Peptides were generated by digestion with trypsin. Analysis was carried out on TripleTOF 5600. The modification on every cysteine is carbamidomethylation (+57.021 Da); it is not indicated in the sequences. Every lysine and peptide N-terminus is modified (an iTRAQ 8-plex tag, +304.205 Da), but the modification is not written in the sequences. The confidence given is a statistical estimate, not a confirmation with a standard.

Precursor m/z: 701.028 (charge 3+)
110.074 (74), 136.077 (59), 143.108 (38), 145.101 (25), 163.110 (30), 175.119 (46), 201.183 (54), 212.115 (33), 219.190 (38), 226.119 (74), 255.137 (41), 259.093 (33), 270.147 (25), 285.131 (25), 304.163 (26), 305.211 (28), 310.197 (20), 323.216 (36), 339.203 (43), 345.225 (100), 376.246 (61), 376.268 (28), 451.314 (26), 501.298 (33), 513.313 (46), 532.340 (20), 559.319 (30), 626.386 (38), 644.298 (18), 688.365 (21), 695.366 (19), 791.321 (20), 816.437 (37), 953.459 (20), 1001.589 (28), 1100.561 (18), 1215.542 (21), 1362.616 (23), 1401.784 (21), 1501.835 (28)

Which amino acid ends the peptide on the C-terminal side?
R (arginine).

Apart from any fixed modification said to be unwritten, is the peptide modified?
No modifications to list.

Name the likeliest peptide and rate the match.
1. AHLLFDFHQEVDGLR | 99%

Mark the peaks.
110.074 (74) ?, 136.077 (59) ?, 143.108 (38) ?, 145.101 (25) ?, 163.110 (30) ?, 175.119 (46) y1, 201.183 (54) ?, 212.115 (33) ?, 219.190 (38) ?, 226.119 (74) ?, 255.137 (41) ?, 259.093 (33) ?, 270.147 (25) ?, 285.131 (25) ?, 304.163 (26) ?, 305.211 (28) ?, 310.197 (20) ?, 323.216 (36) ?, 339.203 (43) ?, 345.225 (100) y3, 376.246 (61) b1, 376.268 (28) ?, 451.314 (26) ?, 501.298 (33) b6 2+, 513.313 (46) b2, 532.340 (20) ?, 559.319 (30) y5, 626.386 (38) b3, 644.298 (18) ?, 688.365 (21) y6, 695.366 (19) precursor-NH3 3+, 791.321 (20) ?, 816.437 (37) y7, 953.459 (20) ?, 1001.589 (28) b6, 1100.561 (18) y9, 1215.542 (21) ?, 1362.616 (23) ?, 1401.784 (21) ?, 1501.835 (28) ?

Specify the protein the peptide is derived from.
Adenylosuccinate synthetase, chloroplastic (PURA, A0A444ZJY2), residues 165 to 179.

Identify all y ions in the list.
y1, y3, y5, y6, y7 and y9.

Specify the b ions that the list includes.
b1, b2, b3 and b6.

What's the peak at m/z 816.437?
The identity of the m/z 816.437 peak is y7: the last 7 residues (QEVDGLR), charge 1+.